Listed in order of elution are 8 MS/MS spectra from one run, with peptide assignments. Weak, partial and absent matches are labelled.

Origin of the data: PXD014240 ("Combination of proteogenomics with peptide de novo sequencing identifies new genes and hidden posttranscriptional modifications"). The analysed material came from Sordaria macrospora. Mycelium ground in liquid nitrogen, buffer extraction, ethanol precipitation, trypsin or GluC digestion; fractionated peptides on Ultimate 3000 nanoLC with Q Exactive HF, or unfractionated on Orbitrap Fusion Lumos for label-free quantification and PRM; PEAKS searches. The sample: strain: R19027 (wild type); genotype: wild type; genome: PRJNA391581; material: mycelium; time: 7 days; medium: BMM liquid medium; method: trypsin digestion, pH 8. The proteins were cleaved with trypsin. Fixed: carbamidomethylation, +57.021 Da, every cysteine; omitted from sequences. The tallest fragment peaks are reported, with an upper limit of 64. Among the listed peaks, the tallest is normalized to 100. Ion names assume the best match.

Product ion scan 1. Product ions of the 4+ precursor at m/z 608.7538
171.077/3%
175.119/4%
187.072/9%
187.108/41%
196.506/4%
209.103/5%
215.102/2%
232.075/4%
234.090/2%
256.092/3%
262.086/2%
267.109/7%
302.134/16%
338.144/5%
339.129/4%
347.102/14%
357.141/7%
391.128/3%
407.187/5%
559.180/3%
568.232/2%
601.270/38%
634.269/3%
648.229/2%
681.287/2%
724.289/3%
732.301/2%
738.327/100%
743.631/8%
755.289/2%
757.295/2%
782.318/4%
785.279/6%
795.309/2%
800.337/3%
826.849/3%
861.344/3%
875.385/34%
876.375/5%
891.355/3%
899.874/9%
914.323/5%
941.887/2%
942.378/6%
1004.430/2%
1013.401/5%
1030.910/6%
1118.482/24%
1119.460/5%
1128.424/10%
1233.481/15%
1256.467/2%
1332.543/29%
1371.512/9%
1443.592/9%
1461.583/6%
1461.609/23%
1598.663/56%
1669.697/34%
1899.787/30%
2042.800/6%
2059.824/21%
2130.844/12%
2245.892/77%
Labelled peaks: 175.12 [y1], 601.27 [y6], 738.33 [y7], 875.39 [y8], 1004.43 [y9], 1118.48 [y10], 1233.48 [y11], 1332.54 [y12], 1461.61 [y13], 1598.66 [y14], 1669.70 [y15], 899.87 [y16++], 1899.79 [y17], 2059.82 [y18], 2130.84 [y19], 2245.89 [y20], 782.32 [y21+++], 187.11 [b2], 302.13 [b3], 724.29 [b20+++], 1443.59 [y13-H2O], 826.85 [y15-NH3++], 891.36 [y16-NH3++], 941.89 [y17-NH3++], 2042.80 [y18-NH3], 187.07 [int DA], 209.10 [int AH], 215.10 [int VD], 232.08 [int AC], 234.09 [int CT-CO], 262.09 [int CT], 267.11 [int HE], 338.14 [int EAH], 347.10 [int DAC], 391.13 [int CTE]
Putative peptide: SVDACTEAHEVDNEHHN[Ammonia-loss]GANSR
Posterior probability: 0.35
Alternative assignments: SVDACTEAHEVDNEHHNGAN[Ammonia-loss]SR [0.35]
The doubt is over which residue is modified.

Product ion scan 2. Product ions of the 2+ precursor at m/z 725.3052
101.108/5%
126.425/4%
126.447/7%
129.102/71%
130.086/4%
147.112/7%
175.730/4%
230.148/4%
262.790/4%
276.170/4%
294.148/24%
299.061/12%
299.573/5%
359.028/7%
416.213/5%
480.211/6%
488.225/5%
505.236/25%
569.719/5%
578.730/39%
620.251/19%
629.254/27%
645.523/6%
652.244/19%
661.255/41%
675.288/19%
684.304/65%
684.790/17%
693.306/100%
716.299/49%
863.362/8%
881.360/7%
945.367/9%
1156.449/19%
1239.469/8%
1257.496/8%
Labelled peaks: 147.11 [y1], 294.15 [y2], 480.21 [y4], 945.37 [y8], 661.26 [y11++], 276.17 [b2], 505.24 [b4], 1156.45 [b10], 578.73 [b10++], 652.24 [b11++], 129.10 [y1-H2O], 130.09 [y1-NH3], 230.15 [y2-CH4SO], 416.21 [y4-CH4SO], 881.36 [y8-CH4SO], 1257.50 [y11-CH4SO], 629.25 [y11-CH4SO++], 569.72 [b10-H2O++], 101.11 [a1], 693.31 [precursor-CH4SO++], 716.30 [precursor-H2O++]
Putative peptide: KFNDAEVQADM[Oxidation]K and a calcium ion in place of two protons (+37.947 Da), position not fixed by the fragments
Posterior probability: 0.90
Alternative assignments: none found

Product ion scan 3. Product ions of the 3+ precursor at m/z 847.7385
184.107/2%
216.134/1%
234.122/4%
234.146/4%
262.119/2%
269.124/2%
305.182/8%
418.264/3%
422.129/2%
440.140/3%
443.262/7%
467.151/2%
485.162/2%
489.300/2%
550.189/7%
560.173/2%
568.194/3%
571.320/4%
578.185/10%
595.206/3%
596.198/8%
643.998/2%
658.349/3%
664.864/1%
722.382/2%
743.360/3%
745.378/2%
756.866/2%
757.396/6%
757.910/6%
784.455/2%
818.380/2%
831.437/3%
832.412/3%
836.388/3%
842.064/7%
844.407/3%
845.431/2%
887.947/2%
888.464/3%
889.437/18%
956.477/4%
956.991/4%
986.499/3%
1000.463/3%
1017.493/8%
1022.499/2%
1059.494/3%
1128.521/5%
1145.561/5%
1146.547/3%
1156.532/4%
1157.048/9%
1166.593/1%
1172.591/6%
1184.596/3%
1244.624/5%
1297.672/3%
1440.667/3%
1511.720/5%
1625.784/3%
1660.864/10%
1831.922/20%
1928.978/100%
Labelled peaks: 234.15 [y2], 305.18 [y3], 418.26 [y4], 489.30 [y5], 664.86 [y12++], 757.40 [y14++], 1660.86 [y15], 887.95 [y16++], 1831.92 [y17], 1928.98 [y18], 1156.53 [y22++], 216.13 [y2-H2O], 956.48 [y18-NH3++], 269.12 [b4-H2O], 595.21 [b7-H2O], 596.20 [b7-NH3], 842.06 [precursor-NH3+++], 234.12 [int NF-CO], 262.12 [int NF]
Putative peptide: AGTGN[Ammonia-loss]DNPGNFANRPTEEVQAIASK
Posterior probability: 0.20
Alternative assignments: AGTGNDN[Ammonia-loss]PGNFANRPTEEVQAIASK [0.20]
The doubt is over which residue is modified.

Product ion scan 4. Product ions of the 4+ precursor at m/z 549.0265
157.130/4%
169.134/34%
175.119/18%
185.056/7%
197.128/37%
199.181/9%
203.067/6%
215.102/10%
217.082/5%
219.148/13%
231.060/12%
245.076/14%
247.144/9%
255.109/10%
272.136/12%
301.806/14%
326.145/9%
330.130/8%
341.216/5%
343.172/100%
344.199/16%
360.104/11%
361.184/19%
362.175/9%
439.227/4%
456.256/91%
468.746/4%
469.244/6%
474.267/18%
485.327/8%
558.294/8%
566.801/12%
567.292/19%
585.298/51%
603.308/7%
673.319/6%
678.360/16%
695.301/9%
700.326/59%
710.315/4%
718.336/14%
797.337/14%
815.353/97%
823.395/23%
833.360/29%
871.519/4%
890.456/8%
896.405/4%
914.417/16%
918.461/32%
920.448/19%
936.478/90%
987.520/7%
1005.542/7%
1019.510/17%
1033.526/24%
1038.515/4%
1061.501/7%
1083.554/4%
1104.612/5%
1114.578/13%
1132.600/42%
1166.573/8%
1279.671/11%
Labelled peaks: none
Putative peptide: no confident match

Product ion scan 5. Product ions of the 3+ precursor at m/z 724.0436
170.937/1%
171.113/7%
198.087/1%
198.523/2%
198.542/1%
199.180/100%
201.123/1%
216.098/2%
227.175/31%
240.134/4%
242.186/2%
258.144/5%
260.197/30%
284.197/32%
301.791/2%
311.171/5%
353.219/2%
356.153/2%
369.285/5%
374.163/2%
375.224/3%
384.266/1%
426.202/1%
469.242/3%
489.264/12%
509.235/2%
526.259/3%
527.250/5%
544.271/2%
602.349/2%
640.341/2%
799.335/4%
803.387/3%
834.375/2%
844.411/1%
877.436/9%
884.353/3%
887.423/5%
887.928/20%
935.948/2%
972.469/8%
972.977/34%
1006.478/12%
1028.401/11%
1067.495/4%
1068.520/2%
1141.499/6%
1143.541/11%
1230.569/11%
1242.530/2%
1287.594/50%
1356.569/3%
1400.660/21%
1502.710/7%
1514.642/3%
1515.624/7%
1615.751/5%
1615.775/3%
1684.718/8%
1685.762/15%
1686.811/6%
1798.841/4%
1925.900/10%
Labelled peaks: 260.20 [y2], 375.22 [y3], 489.26 [y4], 602.35 [y5], 877.44 [y7], 1006.48 [y8], 1143.54 [y9], 1230.57 [y10], 1287.59 [y11], 1400.66 [y12], 1615.78 [y14], 1686.81 [y15], 887.42 [y16++], 972.47 [y18++], 227.18 [b2], 284.20 [b3], 242.19 [y2-H2O], 803.39 [y6-NH3], 1925.90 [y18-H2O], 199.18 [a2], 171.11 [int IG], 198.09 [int NT-H2O], 201.12 [int LS], 216.10 [int NT], 240.13 [int GLS-H2O], 258.14 [int GLS], 374.16 [int SANT]
Putative peptide: LIGLSANTLGSHEGW[Dioxidation]INDIK
Posterior probability: 0.90
Alternative assignments: none found
Mods: dioxidation on W15
Monoisotopic mass: 2169.1066 Da
Mass error: +1.1 ppm

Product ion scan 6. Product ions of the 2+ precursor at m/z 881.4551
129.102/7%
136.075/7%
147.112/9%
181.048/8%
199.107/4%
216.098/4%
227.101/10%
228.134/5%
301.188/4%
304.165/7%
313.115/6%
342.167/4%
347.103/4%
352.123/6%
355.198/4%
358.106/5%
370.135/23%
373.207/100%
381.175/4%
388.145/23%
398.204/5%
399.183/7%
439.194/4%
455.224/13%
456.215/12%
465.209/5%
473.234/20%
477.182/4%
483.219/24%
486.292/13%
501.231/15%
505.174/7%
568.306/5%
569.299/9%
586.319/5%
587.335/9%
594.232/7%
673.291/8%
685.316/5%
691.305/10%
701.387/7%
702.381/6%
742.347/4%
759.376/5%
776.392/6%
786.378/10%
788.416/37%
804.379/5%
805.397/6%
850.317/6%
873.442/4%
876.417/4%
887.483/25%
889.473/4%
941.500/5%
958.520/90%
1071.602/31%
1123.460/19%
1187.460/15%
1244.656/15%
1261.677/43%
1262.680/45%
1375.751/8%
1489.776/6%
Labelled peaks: 147.11 [y1], 373.21 [y3], 486.29 [y4], 587.34 [y5], 701.39 [y6], 788.42 [y7], 887.48 [y8], 958.52 [y9], 1071.60 [y10], 1261.68 [y11], 388.15 [b5], 501.23 [b6], 691.31 [b7], 129.10 [y1-H2O], 355.20 [y3-H2O], 941.50 [y9-NH3], 1244.66 [y11-NH3], 313.12 [b4-H2O], 370.14 [b5-H2O], 483.22 [b6-H2O], 673.29 [b7-H2O], 786.38 [b8-H2O], 473.23 [a6], 199.11 [int PE-CO], 216.10 [int NT], 227.10 [int PE], 228.13 [int GGI], 304.17 [int IW[Trp->Kynurenin]], 1262.68 [y11 isotope]
Putative peptide: DGTGGIW[Trp->Kynurenin]IAVSNTLPEK
Posterior probability: 0.90
Alternative assignments: none found
Mods: oxidation to kynurenine on W7
Monoisotopic mass: 1760.8945 Da
Mass error: +0.7 ppm

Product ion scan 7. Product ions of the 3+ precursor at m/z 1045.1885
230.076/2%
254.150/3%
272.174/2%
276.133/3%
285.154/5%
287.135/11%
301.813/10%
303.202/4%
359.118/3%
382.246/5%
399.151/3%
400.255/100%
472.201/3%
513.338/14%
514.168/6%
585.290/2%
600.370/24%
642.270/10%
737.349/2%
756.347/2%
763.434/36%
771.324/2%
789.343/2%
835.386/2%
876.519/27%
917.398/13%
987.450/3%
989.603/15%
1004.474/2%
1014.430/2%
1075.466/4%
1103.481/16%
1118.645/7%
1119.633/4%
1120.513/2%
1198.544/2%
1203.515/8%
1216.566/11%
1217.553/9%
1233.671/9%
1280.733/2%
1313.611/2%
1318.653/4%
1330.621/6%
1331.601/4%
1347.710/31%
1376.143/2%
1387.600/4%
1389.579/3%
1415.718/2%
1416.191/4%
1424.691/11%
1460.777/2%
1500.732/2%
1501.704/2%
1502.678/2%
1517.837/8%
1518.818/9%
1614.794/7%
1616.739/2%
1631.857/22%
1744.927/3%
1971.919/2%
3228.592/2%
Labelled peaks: 303.20 [y3], 400.26 [y4], 513.34 [y5], 600.37 [y6], 763.43 [y7], 876.52 [y8], 989.60 [y9], 1118.65 [y10], 1233.67 [y11], 1347.71 [y12], 1460.78 [y13], 1517.84 [y14], 1631.86 [y15], 1744.93 [y16], 287.14 [b3], 1075.47 [b10], 1203.52 [b11], 1502.68 [b13], 1616.74 [b14], 1416.19 [b25++], 382.25 [y4-H2O], 1120.51 [b20-H2O++], 230.08 [int ND], 254.15 [int PVG], 276.13 [int FQ], 285.15 [int ING], 359.12 [int NDE], 399.15 [int PN[Deamidated]GE], 472.20 [int LNDE], 642.27 [int PN[Deamidated]GEDK]
Putative peptide: TANPN[Deamidated]GEDKFQWINGLNDELLYSLPVGK
Posterior probability: 0.40
Alternative assignments: none found

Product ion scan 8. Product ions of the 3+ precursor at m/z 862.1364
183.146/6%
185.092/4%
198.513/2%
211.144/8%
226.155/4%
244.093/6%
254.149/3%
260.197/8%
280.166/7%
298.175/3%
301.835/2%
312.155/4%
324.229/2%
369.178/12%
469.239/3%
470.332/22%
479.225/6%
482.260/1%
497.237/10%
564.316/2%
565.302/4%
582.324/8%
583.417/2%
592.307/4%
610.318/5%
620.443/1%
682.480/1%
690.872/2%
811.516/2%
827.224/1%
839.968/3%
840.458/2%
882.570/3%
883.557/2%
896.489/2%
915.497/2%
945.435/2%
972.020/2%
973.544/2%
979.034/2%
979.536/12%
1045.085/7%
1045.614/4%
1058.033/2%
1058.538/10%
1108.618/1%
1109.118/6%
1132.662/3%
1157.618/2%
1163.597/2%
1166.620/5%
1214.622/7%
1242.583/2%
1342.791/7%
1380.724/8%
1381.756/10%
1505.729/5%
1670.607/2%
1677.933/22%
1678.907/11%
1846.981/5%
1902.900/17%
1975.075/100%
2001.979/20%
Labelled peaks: none
Putative peptide: unknown